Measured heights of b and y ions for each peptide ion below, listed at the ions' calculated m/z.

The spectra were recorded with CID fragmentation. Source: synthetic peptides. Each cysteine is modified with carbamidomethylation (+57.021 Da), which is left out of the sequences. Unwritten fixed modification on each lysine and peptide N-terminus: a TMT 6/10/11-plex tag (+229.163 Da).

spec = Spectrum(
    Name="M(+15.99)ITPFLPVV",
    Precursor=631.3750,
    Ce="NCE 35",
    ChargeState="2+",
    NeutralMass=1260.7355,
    mzs=np.array([314.207, 427.292, 490.290, 574.360, 591.337, 671.413, 835.459, 948.543]),
    intensities=np.array([53, 5, 1, 14, 6, 5, 6, 100]),
    label=["y3", "y4", "b2", "y5", "b3", "y6", "b5", "b6"]
)

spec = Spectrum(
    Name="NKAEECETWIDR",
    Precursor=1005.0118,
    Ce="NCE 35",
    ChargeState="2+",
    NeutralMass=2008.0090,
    mzs=np.array([344.213, 403.230, 589.309, 595.816, 660.337, 690.357, 701.471, 710.861, 772.508, 803.900, 819.400, 833.409, 860.442, 901.551, 917.956, 979.430, 1030.593, 1108.473, 1190.624, 1237.515, 1308.552, 1319.667, 1420.714, 1606.794, 1665.810, 1719.878, 1834.905]),
    intensities=np.array([3, 2, 9, 2, 8, 36, 23, 17, 11, 20, 5, 17, 6, 34, 41, 34, 26, 25, 3, 10, 17, 37, 8, 7, 2, 7, 100]),
    label=["b1", "y3", "y4", "b6^2", "b7^2", "y5", "b2", "b8^2", "b3", "b9^2", "y6", "y11^2", "b10^2", "b4", "b11^2", "y7", "b5", "y8", "b6", "y9", "y10", "b7", "b8", "b9", "y11", "b10", "b11"]
)

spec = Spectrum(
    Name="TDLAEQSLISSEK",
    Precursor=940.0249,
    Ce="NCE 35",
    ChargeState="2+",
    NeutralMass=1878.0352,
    mzs=np.array([331.218, 376.276, 446.245, 505.318, 559.329, 560.824, 592.350, 625.346, 630.366, 660.864, 679.382, 717.406, 759.409, 774.920, 792.466, 887.467, 905.551, 974.499, 992.583, 1087.583, 1120.641, 1200.667, 1249.684, 1287.699, 1320.721, 1374.731, 1433.805, 1503.774, 1548.832]),
    intensities=np.array([9, 35, 83, 10, 33, 5, 31, 1, 37, 3, 100, 1, 61, 4, 47, 47, 28, 35, 47, 39, 45, 56, 34, 15, 32, 2, 47, 15, 12]),
    label=["b1", "y1", "b2", "y2", "b3", "y8^2", "y3", "y9^2", "b4", "y10^2", "y4", "y11^2", "b5", "y12^2", "y5", "b6", "y6", "b7", "y7", "b8", "y8", "b9", "y9", "b10", "y10", "b11", "y11", "b12", "y12"]
)

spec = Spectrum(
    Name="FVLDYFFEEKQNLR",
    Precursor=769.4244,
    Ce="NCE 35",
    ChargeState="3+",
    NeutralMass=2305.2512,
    mzs=np.array([288.203, 377.239, 402.246, 444.285, 476.307, 508.806, 530.305, 573.327, 589.391, 646.862, 704.418, 720.396, 801.927, 859.441, 867.481, 887.562, 888.984, 915.983, 953.014, 965.517, 1010.035, 1014.550, 1016.605, 1066.577, 1145.648, 1161.618, 1290.661, 1292.716, 1419.703, 1439.784, 1602.848]),
    intensities=np.array([2, 14, 2, 24, 14, 25, 6, 5, 10, 11, 95, 14, 100, 14, 23, 6, 18, 13, 11, 19, 25, 17, 6, 37, 5, 5, 8, 5, 7, 2, 1]),
    label=["y2", "b1", "y3", "y5^2", "b2", "y6^2", "y4", "y7^2", "b3", "y8^2", "b4", "y9^2", "y10^2", "y11^2", "b5", "y5", "b10^2", "y12^2", "b11^2", "y13^2", "b12^2", "b6", "y6", "b13^2", "y7", "b7", "b8", "y8", "b9", "y9", "y10"]
)

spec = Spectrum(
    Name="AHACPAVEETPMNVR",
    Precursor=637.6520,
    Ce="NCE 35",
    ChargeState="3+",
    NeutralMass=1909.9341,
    mzs=np.array([219.637, 255.155, 274.187, 301.207, 308.665, 335.171, 359.189, 383.697, 388.230, 419.216, 438.266, 468.750, 488.232, 509.303, 519.271, 533.271, 537.766, 597.792, 616.324, 621.811, 648.316, 669.334, 701.826, 717.371, 737.345, 762.363, 819.384, 837.424, 846.414, 868.919, 936.492, 975.456, 1065.535, 1074.525, 1145.562, 1242.615, 1295.625]),
    intensities=np.array([1, 1, 2, 3, 7, 30, 4, 13, 2, 100, 13, 83, 1, 15, 8, 80, 2, 78, 88, 67, 17, 67, 7, 42, 2, 2, 7, 11, 40, 7, 13, 60, 3, 20, 2, 6, 1]),
    label=["b2^2", "b3^2", "y2", "b1", "y5^2", "b4^2", "y6^2", "b5^2", "y3", "b6^2", "b2", "b7^2", "y8^2", "b3", "y4", "b8^2", "y9^2", "b9^2", "y5", "y11^2", "b10^2", "b4", "y12^2", "y6", "y13^2", "b12^2", "b13^2", "b6", "y7", "b14^2", "b7", "y8", "b8", "y9", "y10", "y11", "b10"]
)

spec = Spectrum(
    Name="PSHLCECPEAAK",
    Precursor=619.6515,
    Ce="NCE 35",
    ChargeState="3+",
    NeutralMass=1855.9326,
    mzs=np.array([276.161, 332.703, 372.726, 376.276, 412.718, 414.255, 447.313, 452.742, 477.239, 517.263, 518.350, 551.314, 557.255, 597.278, 605.781, 647.393, 653.820, 664.398, 670.302, 705.821, 741.339, 744.445, 824.429, 904.476, 953.471, 1033.519, 1113.502]),
    intensities=np.array([2, 3, 22, 17, 16, 2, 30, 8, 24, 3, 39, 13, 100, 5, 3, 13, 3, 18, 38, 32, 12, 88, 5, 8, 12, 3, 20]),
    label=["b3^2", "b4^2", "y5^2", "y1", "b5^2", "b2", "y2", "y6^2", "b6^2", "y7^2", "y3", "b3", "b7^2", "y8^2", "b8^2", "y4", "y9^2", "b4", "b9^2", "b10^2", "b11^2", "y5", "b5", "y6", "b6", "y7", "b7"]
)

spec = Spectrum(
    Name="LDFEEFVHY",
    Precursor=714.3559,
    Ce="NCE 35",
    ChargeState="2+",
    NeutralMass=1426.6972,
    mzs=np.array([319.140, 343.254, 418.208, 458.281, 565.277, 605.350, 623.819, 694.320, 734.392, 863.435, 970.430, 1010.503, 1085.457, 1109.572]),
    intensities=np.array([26, 1, 3, 10, 4, 2, 79, 3, 8, 24, 6, 35, 1, 100]),
    label=["y2", "b1", "y3", "b2", "y4", "b3", "b8^2", "y5", "b4", "b5", "y7", "b6", "y8", "b7"]
)

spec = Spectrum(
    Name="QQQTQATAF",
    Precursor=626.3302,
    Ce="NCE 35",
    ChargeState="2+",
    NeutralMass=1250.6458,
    mzs=np.array([237.123, 409.208, 486.287, 614.346, 843.452, 914.489, 1015.537]),
    intensities=np.array([50, 50, 100, 50, 100, 100, 100]),
    label=["y2", "y4", "b2", "b3", "b5", "b6", "b7"]
)

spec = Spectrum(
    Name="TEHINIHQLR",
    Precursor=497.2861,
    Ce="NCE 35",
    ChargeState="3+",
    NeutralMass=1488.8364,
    mzs=np.array([175.119, 277.164, 288.203, 299.163, 331.218, 333.706, 355.705, 390.727, 412.727, 416.262, 447.269, 460.260, 469.269, 515.799, 537.798, 553.320, 580.320, 597.319, 601.828, 658.370, 666.405, 710.403, 780.448, 824.446, 893.532, 937.530]),
    intensities=np.array([14, 15, 7, 34, 3, 9, 26, 33, 100, 30, 56, 35, 48, 17, 13, 64, 61, 80, 19, 28, 45, 11, 49, 3, 6, 7]),
    label=["y1", "y4^2", "y2", "b3^2", "b1", "y5^2", "b4^2", "y6^2", "b5^2", "y3", "y7^2", "b2", "b6^2", "y8^2", "b7^2", "y4", "y9^2", "b3", "b8^2", "b9^2", "y5", "b4", "y6", "b5", "y7", "b6"]
)

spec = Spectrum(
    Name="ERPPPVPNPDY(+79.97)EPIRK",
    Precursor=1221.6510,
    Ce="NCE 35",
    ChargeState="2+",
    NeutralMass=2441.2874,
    mzs=np.array([359.213, 376.276, 515.314, 532.377, 645.461, 663.836, 742.514, 806.472, 871.556, 899.424, 905.541, 915.971, 955.966, 1002.593, 1034.017, 1042.548, 1114.586, 1116.636, 1229.613, 1326.666, 1328.716, 1440.709, 1537.761, 1700.788, 1733.882, 1830.935, 1910.925, 1927.988]),
    intensities=np.array([2, 5, 26, 5, 3, 1, 21, 3, 2, 1, 22, 3, 3, 17, 9, 23, 50, 22, 3, 6, 100, 5, 11, 7, 4, 14, 3, 15]),
    label=["b1", "y1", "b2", "y2", "y3", "y8^2", "y4", "b5", "y5", "b13^2", "b6", "y13^2", "b14^2", "b7", "b15^2", "y15^2", "y6", "b8", "y7", "y8", "b10", "y9", "y10", "b12", "y12", "y13", "b14", "y14"]
)

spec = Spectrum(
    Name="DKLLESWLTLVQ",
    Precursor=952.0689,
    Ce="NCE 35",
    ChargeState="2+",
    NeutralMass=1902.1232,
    mzs=np.array([345.197, 460.277, 573.361, 665.892, 722.434, 772.958, 815.539, 829.500, 879.034, 928.623, 1057.666, 1144.698, 1330.777, 1443.861, 1544.909, 1558.941]),
    intensities=np.array([2, 1, 2, 9, 23, 36, 4, 59, 100, 3, 3, 2, 3, 4, 1, 1]),
    label=["b1", "y4", "y5", "b7^2", "b8^2", "b9^2", "b3", "b10^2", "b11^2", "b4", "b5", "b6", "b7", "b8", "b9", "y11"]
)